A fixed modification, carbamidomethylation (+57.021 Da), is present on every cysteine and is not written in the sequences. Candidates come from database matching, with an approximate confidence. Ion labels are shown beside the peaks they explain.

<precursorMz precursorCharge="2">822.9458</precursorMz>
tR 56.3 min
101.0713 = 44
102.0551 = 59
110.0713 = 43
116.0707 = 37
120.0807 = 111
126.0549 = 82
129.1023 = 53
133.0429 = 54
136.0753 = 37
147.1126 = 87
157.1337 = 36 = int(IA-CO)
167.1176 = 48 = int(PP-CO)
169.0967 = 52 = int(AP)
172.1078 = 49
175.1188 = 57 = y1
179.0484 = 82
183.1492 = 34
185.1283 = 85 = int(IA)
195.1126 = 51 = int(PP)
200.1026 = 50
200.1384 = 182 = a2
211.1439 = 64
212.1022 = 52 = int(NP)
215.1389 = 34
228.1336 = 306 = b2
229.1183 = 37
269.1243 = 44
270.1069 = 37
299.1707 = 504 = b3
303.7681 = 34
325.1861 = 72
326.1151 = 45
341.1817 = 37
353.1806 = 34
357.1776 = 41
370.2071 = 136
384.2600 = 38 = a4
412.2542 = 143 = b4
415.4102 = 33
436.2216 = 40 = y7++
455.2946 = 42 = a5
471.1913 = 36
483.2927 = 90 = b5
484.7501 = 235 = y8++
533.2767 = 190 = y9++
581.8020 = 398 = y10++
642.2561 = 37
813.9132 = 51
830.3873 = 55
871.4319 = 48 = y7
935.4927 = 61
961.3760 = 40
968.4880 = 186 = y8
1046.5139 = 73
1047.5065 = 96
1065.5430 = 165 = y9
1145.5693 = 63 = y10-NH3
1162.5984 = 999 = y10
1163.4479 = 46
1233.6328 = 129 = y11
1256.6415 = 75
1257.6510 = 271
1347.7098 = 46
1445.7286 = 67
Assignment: NIALAPPPPTNPWTR
Posterior probability: 99%
Runners-up: none found
PTMs: none | Formula: C76H117N21O20 | Error: -0.8 ppm | Matched intensity: 63% | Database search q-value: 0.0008 | From protein: La-related protein 1B-like (LOC116291868, A0A6P8HJB4) | Residues: 63-77 | Observed mass: 1643.877 Da | Order taken from the database: N1-I2, P9-T14

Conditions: The specimen is from Actinia fragacea. Sample details: extract: SDT buffer protein extract, trypsin digest. The proteins were cleaved with trypsin. The data come from Q Exactive HF.